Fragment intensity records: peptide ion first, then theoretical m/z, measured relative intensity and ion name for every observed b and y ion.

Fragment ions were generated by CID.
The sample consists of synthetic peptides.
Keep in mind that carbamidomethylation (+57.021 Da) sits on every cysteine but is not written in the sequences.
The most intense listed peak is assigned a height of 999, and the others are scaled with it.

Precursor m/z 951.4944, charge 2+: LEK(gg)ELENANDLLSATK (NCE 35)
319.198 60 y3
406.230 320 y4
485.272 320 b3
519.314 170 y5
578.286 40 b9^2
614.314 250 b4
632.398 230 y6
692.341 20 b11^2
709.362 70 y13^2
727.398 210 b5
747.425 140 y7
748.883 60 b12^2
830.431 999 y14^2
856.441 290 b6
861.468 380 y8
878.442 30 b15^2
894.952 370 y15^2
932.505 290 y9
970.484 80 b7
1041.521 120 b8
1046.548 629 y10
1155.564 50 b9
1175.590 500 y11
1270.591 130 b10
1288.674 420 y12
1383.675 100 b11
1417.717 270 y13
1496.759 200 b12
1583.791 50 b13
1654.828 50 b14
1659.855 10 y14
1755.876 20 b15

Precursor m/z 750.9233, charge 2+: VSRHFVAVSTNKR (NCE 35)
303.214 15 y2
343.209 277 b3
417.257 31 y3
448.759 46 b8^2
480.268 31 b4
511.293 31 y9^2
518.305 61 y4
579.823 123 y10^2
599.820 31 b11^2
605.337 154 y5
627.336 61 b5
657.873 92 y11^2
663.867 92 b12^2
701.389 138 y12^2
704.405 169 y6
726.405 154 b6
775.442 338 y7
797.442 108 b7
874.510 307 y8
896.510 277 b8
983.542 46 b9
1021.579 323 y9
1084.590 31 b10
1158.638 815 y10
1198.633 108 b11
1326.728 999 b12

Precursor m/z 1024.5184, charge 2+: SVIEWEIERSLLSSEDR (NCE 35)
290.146 70 y2
419.188 40 y3
429.234 60 b4
453.730 20 y8^2
506.221 60 y4
531.781 100 y9^2
571.796 20 b9^2
593.253 210 y5
596.302 20 y10^2
615.314 30 b5
652.844 230 y11^2
671.854 30 b11^2
706.337 210 y6
717.365 30 y12^2
728.396 20 b12^2
744.356 110 b6
771.912 10 b13^2
810.405 999 y13^2
815.428 20 b14^2
819.421 130 y7
857.440 40 b7
874.926 50 y14^2
879.949 20 b15^2
906.453 430 y8
931.468 60 y15^2
937.463 80 b16^2
986.483 90 b8
1062.554 120 y9
1142.584 220 b9
1191.596 20 y10
1229.616 90 b10
1304.680 40 y11
1342.700 170 b11
1433.723 20 y12
1455.784 270 b12
1542.816 100 b13
1629.848 30 b14
1758.891 330 b15
1873.918 819 b16

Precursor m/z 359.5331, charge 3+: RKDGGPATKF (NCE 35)
166.086 583 y1
200.619 28 b3^2
229.130 55 b4^2
257.640 111 b5^2
282.163 389 y5^2
285.203 139 b2
294.181 83 y2
306.167 83 b6^2
310.674 166 y6^2
339.184 278 y7^2
341.685 333 b7^2
392.209 55 b8^2
395.229 55 y3
400.230 139 b3
456.257 999 b9^2
457.252 139 b4
466.266 139 y4
514.273 166 b5
563.319 83 y5
682.363 55 b7
783.411 83 b8

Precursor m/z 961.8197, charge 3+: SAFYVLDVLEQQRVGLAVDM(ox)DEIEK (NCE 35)
306.145 30 b3
389.239 40 y3
469.208 70 b4
497.724 20 y8^2
518.282 60 y4
533.242 40 y9^2
568.277 90 b5
589.784 50 y10^2
618.295 40 y11^2
633.309 60 y5
667.829 60 y12^2
681.361 90 b6
745.880 490 y13^2
775.404 849 b13^2
780.344 240 y6
796.388 100 b7
809.909 340 y14^2
824.938 280 b14^2
853.449 380 b15^2
873.938 170 y15^2
895.371 999 y7
909.991 480 b16^2
938.459 869 y16^2
945.510 639 b17^2
994.440 909 y8
1008.540 230 b9
1044.536 260 y18^2
1052.557 60 b19^2
1065.477 450 y9
1102.049 719 y19^2
1126.075 40 b20^2
1137.583 160 b10
1158.591 999 y20^2
1178.561 100 y10
1183.589 70 b21^2
1208.125 370 y21^2
1235.582 519 y11
1248.110 90 b22^2
1265.641 100 b11
1289.657 300 y22^2
1304.652 170 b23^2
1334.651 220 y12
1363.191 40 y23^2
1369.173 160 b24^2
1393.700 120 b12
1549.801 70 b13
1648.869 70 b14
1705.891 20 b15
1818.975 10 b16
1988.996 10 y17

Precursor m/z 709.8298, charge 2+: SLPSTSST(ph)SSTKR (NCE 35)
491.294 20 y4
517.729 20 y9^2
561.245 210 y10^2
578.326 80 y5
609.772 999 y11^2
660.320 390 b7
666.314 20 y12^2
759.340 10 y6
846.372 20 y7
933.404 30 y8
1034.451 10 y9
1121.483 20 y10
1218.536 40 y11
1244.541 20 b12

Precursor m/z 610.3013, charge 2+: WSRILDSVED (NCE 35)
263.087 150 y2
274.119 10 b2
362.156 40 y3
386.211 30 b6^2
429.727 40 b7^2
430.220 80 b3
449.188 70 y4
473.746 40 y8^2
479.261 210 b8^2
517.262 60 y9^2
543.304 889 b4
564.215 170 y5
656.388 280 b5
677.299 80 y6
771.415 320 b6
790.383 60 y7
858.447 200 b7
946.484 40 y8
957.515 999 b8
1033.516 20 y9
1086.558 110 b9

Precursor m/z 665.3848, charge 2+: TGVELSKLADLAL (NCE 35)
203.139 30 y2
258.145 20 b3
316.223 20 y3
387.187 40 b4
431.250 80 y4
472.295 20 y9^2
500.271 90 b5
502.287 20 y5
507.777 80 b10^2
564.319 320 b11^2
586.350 60 y11^2
587.304 80 b6
599.838 999 b12^2
615.371 50 y6
715.398 50 b7
743.466 50 y7
828.483 60 b8
830.498 120 y8
899.520 250 b9
943.582 50 y9
1014.547 100 b10
1072.625 40 y10
1127.631 160 b11
1198.668 30 b12

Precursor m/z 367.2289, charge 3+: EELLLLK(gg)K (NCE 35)
147.113 20 y1
195.129 30 y2^2
251.671 699 y3^2
308.213 999 y4^2
389.251 40 y2
421.297 210 y6^2
485.261 20 b4
502.335 140 y3
598.345 10 b5
615.419 20 y4

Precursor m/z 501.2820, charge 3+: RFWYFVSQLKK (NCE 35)
147.113 40 y1
258.679 20 y4^2
275.208 50 y2
302.195 150 y5^2
304.177 50 b2
327.163 30 b4^2
351.729 140 y6^2
388.292 130 y3
400.698 110 b5^2
425.263 140 y7^2
450.232 80 b6^2
490.256 160 b3
493.748 50 b7^2
516.350 90 y4
557.777 40 b8^2
599.835 20 y9^2
603.382 999 y5
614.319 30 b9^2
653.319 749 b4
673.369 30 y10^2
678.367 30 b10^2
702.451 470 y6
800.388 609 b5
849.519 90 y7
899.456 120 b6
1114.547 20 b8
1227.631 40 b9